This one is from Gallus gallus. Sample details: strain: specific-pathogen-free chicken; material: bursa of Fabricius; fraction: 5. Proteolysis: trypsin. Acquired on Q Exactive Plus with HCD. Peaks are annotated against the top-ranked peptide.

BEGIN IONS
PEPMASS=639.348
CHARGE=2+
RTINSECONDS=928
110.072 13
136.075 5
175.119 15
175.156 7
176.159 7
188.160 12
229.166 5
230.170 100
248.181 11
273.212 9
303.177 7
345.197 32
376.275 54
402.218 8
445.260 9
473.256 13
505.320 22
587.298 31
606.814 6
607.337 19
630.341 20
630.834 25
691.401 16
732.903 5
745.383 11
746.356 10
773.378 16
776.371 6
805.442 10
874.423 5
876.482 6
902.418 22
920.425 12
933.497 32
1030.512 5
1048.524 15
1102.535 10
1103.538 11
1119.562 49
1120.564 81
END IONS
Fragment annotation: 376.28 is y1, 505.32 is y2, 691.40 is y3, 805.44 is y4, 876.48 is y5, 933.50 is y6, 345.20 is b1, 402.22 is b2, 473.26 is b3, 587.30 is b4, 773.38 is b5, 902.42 is b6, 445.26 is a3, 745.38 is a5, 874.42 is a6, 630.34 is parent-H2O++, 630.83 is parent-NH3++, 230.17 is intact tag
Best candidate: [TMT6plex]-DGANWEK[TMT6plex]
Certainty: 0.99
PTMs: a TMT 6/10/11-plex tag on the N-terminus and a TMT 6/10/11-plex tag on K7
Bonds covered: 6 of 6
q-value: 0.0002
Protein match: Myotubularin (MTM1, A0A8V0YDK9)
Precursor neutral mass: 1276.681 Da